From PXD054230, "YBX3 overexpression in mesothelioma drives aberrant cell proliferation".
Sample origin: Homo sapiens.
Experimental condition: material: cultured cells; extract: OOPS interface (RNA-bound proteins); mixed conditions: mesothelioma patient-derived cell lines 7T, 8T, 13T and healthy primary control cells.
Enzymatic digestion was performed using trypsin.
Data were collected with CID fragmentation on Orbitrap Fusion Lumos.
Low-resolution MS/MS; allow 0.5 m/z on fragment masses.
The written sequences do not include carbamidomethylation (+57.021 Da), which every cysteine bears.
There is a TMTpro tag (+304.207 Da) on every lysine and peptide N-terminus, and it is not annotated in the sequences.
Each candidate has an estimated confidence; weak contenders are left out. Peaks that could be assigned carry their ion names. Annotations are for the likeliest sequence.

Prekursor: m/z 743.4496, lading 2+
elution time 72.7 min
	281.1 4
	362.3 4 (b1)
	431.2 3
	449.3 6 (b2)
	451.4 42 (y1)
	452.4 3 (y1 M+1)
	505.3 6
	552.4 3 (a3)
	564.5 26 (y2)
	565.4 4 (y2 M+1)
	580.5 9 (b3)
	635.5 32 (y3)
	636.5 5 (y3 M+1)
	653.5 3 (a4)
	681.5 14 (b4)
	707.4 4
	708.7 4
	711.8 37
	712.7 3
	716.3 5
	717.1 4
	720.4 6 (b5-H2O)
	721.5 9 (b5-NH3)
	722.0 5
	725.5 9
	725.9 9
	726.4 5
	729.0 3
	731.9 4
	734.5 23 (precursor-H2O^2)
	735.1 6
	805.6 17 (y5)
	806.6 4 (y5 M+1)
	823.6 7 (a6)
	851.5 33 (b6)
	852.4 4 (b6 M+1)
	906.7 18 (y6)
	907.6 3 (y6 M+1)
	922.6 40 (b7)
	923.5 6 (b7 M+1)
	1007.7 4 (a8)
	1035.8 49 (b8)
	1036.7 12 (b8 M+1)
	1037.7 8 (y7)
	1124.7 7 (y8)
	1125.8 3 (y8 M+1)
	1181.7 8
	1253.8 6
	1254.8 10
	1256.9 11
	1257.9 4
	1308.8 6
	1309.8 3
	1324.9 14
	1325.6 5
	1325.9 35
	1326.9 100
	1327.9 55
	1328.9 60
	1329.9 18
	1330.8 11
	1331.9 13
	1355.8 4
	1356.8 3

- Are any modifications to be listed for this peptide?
  No, there is none to report.

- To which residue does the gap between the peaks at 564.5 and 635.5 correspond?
  gap=71.0; residue=alanine (A); residue mass=71.0

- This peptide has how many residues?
  It contains 9 residues.

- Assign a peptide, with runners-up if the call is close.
  * GSMTGLALK	almost certain, 99%

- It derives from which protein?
  Matrilin-2 (MATN2, O00339), residues 731 to 739.